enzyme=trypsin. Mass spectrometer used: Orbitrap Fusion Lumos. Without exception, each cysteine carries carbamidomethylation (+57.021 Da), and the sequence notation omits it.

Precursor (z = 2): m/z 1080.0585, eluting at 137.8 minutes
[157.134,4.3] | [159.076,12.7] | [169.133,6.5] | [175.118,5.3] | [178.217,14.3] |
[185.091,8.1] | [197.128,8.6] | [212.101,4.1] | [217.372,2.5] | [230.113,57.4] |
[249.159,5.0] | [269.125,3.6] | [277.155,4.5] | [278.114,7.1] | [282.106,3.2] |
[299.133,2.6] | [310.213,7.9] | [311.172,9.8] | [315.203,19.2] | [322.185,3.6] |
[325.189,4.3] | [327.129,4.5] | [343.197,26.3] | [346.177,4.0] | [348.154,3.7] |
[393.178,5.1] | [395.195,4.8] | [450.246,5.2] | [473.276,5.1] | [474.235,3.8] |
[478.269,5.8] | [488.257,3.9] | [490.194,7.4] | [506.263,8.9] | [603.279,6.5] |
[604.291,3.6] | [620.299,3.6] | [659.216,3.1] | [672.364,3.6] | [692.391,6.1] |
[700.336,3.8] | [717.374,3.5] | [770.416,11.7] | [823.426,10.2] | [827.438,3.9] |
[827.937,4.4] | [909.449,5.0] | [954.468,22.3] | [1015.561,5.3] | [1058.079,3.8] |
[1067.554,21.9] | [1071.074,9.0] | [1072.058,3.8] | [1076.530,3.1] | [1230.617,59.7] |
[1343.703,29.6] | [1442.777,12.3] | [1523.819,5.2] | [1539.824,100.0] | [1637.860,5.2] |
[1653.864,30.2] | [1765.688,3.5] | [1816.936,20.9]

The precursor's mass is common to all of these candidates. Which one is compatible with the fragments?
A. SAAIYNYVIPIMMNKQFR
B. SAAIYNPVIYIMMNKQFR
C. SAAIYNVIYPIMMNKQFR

(B)

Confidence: 99%
Assigned peaks: 159.076: b2, 169.133: int(PV-28), 175.118: y1, 197.128: int(PV), 212.101: b3-18, 230.113: b3, 249.159: int(IY-28), 277.155: int(IY), 278.114: int(YN), 310.213: int(PVI), 311.172: int(NPV), 315.203: a4, 322.185: y2, 325.189: b4-18, 343.197: b4, 450.246: y3, 473.276: int(PVIY), 474.235: int(YNPV), 478.269: a5, 488.257: b5-18, 506.263: b5, 603.279: b6-17, 620.299: b6, 672.364: y10^2, 692.391: y5, 700.336: b7-17, 770.416: y12^2, 823.426: y6, 827.438: y13^2, 827.937: y13^2 iso1, 954.468: y7, 1067.554: y8, 1071.074: parent-18^2, 1230.617: y9, 1343.703: y10, 1442.777: y11, 1539.824: y12, 1653.864: y13, 1816.936: y14